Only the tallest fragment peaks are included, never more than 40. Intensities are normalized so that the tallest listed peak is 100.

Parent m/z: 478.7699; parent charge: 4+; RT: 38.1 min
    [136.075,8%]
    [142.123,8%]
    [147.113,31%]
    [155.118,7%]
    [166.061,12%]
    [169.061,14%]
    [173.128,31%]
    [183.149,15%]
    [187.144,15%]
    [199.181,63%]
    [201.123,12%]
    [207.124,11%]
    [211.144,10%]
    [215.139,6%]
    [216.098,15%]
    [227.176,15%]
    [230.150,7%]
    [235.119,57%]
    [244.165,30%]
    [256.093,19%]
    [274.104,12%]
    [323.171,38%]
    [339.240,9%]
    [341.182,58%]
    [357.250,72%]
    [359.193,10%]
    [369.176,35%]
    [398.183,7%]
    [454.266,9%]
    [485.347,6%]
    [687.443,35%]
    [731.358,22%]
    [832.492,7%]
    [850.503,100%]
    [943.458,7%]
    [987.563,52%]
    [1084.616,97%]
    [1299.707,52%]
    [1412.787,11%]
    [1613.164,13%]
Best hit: EGSLIITNPHYTTKPLK (very strong)
Precursor mass error: +2.1 ppm
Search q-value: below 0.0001
Measured neutral mass: 1911.050 Da
Order not shown by the fragments: E1-S3, T7-N8, P15-L16
Peak assignments:
immonium Y: 136.075
y1: 147.113
b2-18: 169.061
int(SL-28): 173.128
int(PL-28): 183.149
int(IT-28): 187.144
int(LI-28): 199.181
int(SL): 201.123
int(PH-28): 207.124
int(PL): 211.144
int(IT): 215.139
int(TN): 216.098
int(LI): 227.176
int(TK): 230.150
int(PH): 235.119
b3-18: 256.093
b3: 274.104
y3-18: 339.240
y3: 357.250
b4-18: 369.176
int(PHY): 398.183
y4: 485.347
y6: 687.443
y7-18: 832.492
y7: 850.503
y8: 987.563
y9: 1084.616
y11: 1299.707
y12: 1412.787

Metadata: The sample was taken from Schistosoma mansoni. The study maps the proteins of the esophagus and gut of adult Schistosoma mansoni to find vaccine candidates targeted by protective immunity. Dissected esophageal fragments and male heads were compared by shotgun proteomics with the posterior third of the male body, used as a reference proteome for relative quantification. Sample conditions: material: esophageal fragment; time: adult, 45 days after mouse infection. Peptides were generated by digestion with trypsin.